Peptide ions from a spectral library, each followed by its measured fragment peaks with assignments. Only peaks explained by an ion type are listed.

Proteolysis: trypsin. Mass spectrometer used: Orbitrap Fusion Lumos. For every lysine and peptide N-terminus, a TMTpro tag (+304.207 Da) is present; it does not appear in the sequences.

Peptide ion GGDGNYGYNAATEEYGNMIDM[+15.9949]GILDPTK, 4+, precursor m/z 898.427
136.076	28	imm Y
186.087	3	int. NA
221.092	2	int. YG
231.097	3	int. TE
259.092	2	int. EE
263.069	5	int. DM[+15.9949]
278.113	4	int. NY
303.112	2	int. GNM
305.214	2	cleaved tag
318.148	3	int. M[+15.9949]GI
320.091	5	int. DM[+15.9949]G
325.214	24	y3++
335.135	7	int. GNY
360.138	4	int. TEE
362.236	2	b1
382.727	3	y4++
433.174	6	int. IDM[+15.9949]G
451.320	21	y1
534.285	9	b3
552.368	19	y2
591.306	4	b4
631.410	5	y3-H2O
649.420	100	y3
705.349	32	b5
746.434	2	y4-H2O
764.447	28	y4
840.419	4	a6
868.412	21	b6
877.531	22	y5
908.409	4	b7-NH3
925.433	32	b7
1047.635	4	y7
1060.506	3	a8
1088.496	16	b8
1202.540	9	b9
1273.576	9	b10
1309.699	2	y9
1344.613	7	b11
Estimated confidence: very likely, 90%
Other candidates: GGDGNYGYNAATEEYGNM[+15.9949]IDMGILDPTK: long shot, 5%

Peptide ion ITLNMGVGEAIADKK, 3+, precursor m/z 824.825
305.214	59	cleaved tag
390.303	27	a1
418.298	100	b1
442.316	51	y2++
451.320	59	y1
519.346	48	b2
535.346	19	y4++
627.406	19	y6++
632.431	37	b3
711.429	19	y8-H2O++
720.441	25	y8++
746.473	81	b4
761.451	16	y9-NH3++
819.156	24	precursor-NH3+++
877.511	40	b5
883.625	36	y2
921.031	14	y12++
921.528	18	y12++ isotope
934.534	48	b6
998.649	40	y3
1033.599	35	b7
1069.697	50	y4
1182.781	23	y5
1219.685	15	b9
1290.691	23	b10
1439.882	15	y8
1589.858	14	b13
1590.865	21	b13 isotope
1595.959	15	y10
Estimated confidence: near certain, 99%